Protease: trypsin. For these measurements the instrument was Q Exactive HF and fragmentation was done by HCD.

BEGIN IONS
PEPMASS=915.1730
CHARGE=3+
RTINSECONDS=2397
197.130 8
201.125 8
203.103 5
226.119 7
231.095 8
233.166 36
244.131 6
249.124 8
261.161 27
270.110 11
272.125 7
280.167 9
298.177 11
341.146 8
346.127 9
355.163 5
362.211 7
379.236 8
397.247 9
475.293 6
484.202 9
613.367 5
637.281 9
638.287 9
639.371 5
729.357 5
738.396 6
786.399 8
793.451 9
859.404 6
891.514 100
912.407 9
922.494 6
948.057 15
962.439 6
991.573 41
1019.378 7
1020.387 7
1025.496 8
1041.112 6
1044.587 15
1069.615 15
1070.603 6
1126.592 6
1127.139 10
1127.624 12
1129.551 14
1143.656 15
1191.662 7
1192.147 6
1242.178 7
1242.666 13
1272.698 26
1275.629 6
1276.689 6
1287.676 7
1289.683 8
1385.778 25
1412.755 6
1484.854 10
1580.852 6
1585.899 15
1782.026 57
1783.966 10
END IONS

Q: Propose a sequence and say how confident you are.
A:
#1 IFTEDGVSIPVTVIEVEANRVTQVK [0.99]

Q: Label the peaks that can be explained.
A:
internal-PV 197.13
internal-SI 201.13
internal-GVS-H2O 226.12
a2 233.17
internal-GVS 244.13
internal-FT 249.12
b2 261.16
internal-DGV 272.13
internal-SIP-H2O 280.17
internal-SIP 298.18
internal-TED 346.13
b3 362.21
internal-VSIP 397.25
y4 475.29
internal-PVTVIE 639.37
y14++ 793.45
y16++ 891.51
y17++ 948.06
y18++ 991.57
y19++ 1041.11
y9 1044.59
y20++ 1069.62
b21-NH3++ 1126.59
y21++ 1127.14
y10 1143.66
y22++ 1191.66
y23++ 1242.18
y11 1272.70
y12 1385.78
y13 1484.85
y14 1585.90
y16 1782.03

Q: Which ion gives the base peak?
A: m/z 891.514 corresponds to y16++, i.e. the last 16 residues (PVTVIEVEANRVTQVK), charge 2+.

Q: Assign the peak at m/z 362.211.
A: It is b3 at m/z 362.211: the first 3 residues (IFT), charge 1+.

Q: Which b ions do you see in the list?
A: b2 and b3.

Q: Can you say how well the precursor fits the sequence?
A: The m/z should be 915.1674 in theory, so the error is +6.1 ppm.